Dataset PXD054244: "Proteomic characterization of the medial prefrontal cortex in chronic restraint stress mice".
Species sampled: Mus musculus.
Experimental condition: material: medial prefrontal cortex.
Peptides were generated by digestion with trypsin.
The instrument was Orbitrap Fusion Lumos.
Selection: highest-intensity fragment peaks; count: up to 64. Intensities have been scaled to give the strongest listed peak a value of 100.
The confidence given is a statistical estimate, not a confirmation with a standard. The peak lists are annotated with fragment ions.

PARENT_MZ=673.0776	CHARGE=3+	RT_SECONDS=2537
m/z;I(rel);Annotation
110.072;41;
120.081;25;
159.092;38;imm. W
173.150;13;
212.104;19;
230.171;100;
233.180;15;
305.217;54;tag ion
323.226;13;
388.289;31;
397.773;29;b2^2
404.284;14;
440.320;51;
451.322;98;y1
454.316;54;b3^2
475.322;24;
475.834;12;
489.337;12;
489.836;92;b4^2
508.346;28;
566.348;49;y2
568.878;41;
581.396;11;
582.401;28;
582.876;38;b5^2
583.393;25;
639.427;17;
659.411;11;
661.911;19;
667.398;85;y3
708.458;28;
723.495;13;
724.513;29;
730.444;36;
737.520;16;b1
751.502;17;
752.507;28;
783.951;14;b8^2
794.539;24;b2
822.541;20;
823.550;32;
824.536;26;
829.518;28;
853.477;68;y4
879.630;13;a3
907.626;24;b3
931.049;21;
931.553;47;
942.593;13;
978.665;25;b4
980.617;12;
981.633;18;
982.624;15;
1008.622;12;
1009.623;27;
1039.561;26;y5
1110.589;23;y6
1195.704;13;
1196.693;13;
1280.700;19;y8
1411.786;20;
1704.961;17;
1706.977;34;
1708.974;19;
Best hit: [+304.2071]-K[+304.2071]GIAWWTDK[+304.2071]
Conf.: almost certain
Modifications: a TMTpro tag on the N-terminus, a TMTpro tag on K1 and a TMTpro tag on K9; Molecular formula: C77[13C]21H152N16[15N]6O22; Calculated monoisotopic mass: 2016.1978 Da; Explained intensity: 42%; Bonds covered: 8 of 8; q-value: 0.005; Source protein: Cell cycle control protein 50A (Tmem30a, Q8VEK0); Location: 204-212; Measured neutral mass: 2016.211 Da; Stretches of unproven order: none